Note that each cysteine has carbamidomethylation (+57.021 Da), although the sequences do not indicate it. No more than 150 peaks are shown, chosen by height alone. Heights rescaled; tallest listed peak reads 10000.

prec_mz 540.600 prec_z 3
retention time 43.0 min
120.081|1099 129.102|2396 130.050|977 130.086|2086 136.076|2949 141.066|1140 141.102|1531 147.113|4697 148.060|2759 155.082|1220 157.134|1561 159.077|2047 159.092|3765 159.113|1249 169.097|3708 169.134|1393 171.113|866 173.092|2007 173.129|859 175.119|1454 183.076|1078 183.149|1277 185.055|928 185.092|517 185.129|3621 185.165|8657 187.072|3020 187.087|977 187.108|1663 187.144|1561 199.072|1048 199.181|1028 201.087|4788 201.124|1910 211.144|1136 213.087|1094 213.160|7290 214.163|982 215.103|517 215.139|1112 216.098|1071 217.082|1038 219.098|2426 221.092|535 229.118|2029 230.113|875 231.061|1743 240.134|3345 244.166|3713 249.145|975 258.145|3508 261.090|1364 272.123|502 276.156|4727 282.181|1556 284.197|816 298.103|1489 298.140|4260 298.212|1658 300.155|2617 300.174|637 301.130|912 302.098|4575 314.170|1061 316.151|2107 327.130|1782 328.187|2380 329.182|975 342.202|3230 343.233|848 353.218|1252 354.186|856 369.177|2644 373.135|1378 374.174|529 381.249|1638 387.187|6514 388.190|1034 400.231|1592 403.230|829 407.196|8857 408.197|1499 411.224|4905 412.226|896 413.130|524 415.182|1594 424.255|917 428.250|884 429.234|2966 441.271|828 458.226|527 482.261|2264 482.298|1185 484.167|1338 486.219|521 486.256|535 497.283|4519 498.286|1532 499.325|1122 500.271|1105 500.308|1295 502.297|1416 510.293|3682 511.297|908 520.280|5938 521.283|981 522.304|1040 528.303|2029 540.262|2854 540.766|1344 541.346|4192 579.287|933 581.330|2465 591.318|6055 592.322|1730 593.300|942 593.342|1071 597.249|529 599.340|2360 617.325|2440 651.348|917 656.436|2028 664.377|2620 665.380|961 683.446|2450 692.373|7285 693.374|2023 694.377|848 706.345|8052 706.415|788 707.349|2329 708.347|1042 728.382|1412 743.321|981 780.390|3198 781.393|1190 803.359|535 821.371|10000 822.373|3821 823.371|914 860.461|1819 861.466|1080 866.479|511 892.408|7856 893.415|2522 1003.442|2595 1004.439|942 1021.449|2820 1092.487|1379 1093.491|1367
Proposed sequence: LVESVAEADDALMEK (confidence 99%)
Mods: none
Elemental formula: C68H114N16O27S
Explained intensity: 58%
Bonds covered: 13 of 14
Observed mass: 1618.778 Da
Residues the ladder does not order: L1-V2
Explained peaks: {"129.10": "y1-H2O", "130.09": "y1-NH3", "147.11": "y1", "157.13": "internal AL-CO", "159.08": "internal AD-CO", "159.11": "internal SV-CO", "169.10": "internal SV-H2O", "171.11": "internal VA", "173.09": "internal AE-CO", "183.08": "internal AE-H2O", "185.13": "internal AL", "185.17": "a2", "187.07": "internal AD", "187.11": "internal SV", "199.07": "internal ES-H2O", "201.09": "internal AE", "201.12": "internal VE-CO", "213.16": "b2", "214.16": "b2 isotope", "217.08": "internal ES", "229.12": "internal VE", "231.06": "internal DD", "258.15": "y2-H2O", "261.09": "internal ME", "272.12": "internal AEA", "276.16": "y2", "298.14": "internal VES-H2O", "300.16": "internal VAE", "302.10": "internal ADD", "316.15": "internal VES", "342.20": "b3", "373.14": "internal ADDA", "374.17": "internal LME", "407.20": "y3", "408.20": "y3 isotope", "411.22": "b4-H2O", "412.23": "b4-H2O isotope", "415.18": "internal DDAL", "429.23": "b4", "500.31": "a5", "510.29": "b5-H2O", "511.30": "b5-H2O isotope", "520.28": "y4", "521.28": "y4 isotope", "528.30": "b5", "581.33": "b6-H2O", "591.32": "y5", "592.32": "y5 isotope", "599.34": "b6", "706.35": "y6", "707.35": "y6 isotope", "708.35": "y6 2nd isotope", "728.38": "b7", "803.36": "y7-H2O", "821.37": "y7", "822.37": "y7 isotope", "823.37": "y7 2nd isotope", "892.41": "y8", "893.42": "y8 isotope", "1003.44": "y9-H2O", "1004.44": "y9-H2O isotope", "1021.45": "y9", "1092.49": "y10", "1093.49": "y10 isotope"}
Another precursor seems to contribute: HGLLDGVPAAE (2+, m/z 539.78): y1 148.06, y2 219.10, y4 387.19, y5 486.26, b7 692.37, b9 860.46

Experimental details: The sample is from Synechocystis sp. PCC 6803 substr. GT-I. Experimental condition: strain: PCC 6803 substrain GT-I; material: cells; medium: BG-11; setting: turbidostat photobioreactor, artificial day-night light regime, 7% CO2. Digestion of the proteins employed trypsin. Which instrument and fragmentation? Q Exactive HF and HCD.